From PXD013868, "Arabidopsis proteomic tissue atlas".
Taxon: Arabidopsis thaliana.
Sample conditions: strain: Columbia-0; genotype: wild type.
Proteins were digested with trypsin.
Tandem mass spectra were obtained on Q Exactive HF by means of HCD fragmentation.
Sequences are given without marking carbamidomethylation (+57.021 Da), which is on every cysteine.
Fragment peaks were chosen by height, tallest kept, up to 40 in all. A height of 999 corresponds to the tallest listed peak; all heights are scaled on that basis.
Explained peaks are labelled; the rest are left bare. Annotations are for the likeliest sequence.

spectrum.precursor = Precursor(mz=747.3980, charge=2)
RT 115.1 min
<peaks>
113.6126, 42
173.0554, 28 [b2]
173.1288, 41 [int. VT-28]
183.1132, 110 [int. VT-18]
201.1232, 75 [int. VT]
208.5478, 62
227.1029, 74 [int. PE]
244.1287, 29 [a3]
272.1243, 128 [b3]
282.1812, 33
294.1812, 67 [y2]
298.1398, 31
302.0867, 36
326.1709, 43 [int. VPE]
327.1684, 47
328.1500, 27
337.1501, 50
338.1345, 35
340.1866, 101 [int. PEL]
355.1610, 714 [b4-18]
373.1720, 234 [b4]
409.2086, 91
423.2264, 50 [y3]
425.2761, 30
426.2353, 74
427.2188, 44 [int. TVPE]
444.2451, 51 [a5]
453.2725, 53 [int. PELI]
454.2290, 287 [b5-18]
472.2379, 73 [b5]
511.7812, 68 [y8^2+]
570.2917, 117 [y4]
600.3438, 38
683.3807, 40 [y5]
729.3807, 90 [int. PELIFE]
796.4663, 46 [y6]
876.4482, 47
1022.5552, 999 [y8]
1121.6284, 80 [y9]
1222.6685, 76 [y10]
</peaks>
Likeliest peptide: GDVTVPELIFEFK
Confidence: 0.99
Alternative assignments: none
Modified residues: none; Elemental formula: C71H108N14O21; Calculated monoisotopic mass: 1492.7813 Da; Error: +0.1 ppm; Intensity explained: 85%; Bonds covered: 9 of 12; Neutral mass: 1492.781 Da; Order not shown by the fragments: G1-D2, P6-E7, F12-K13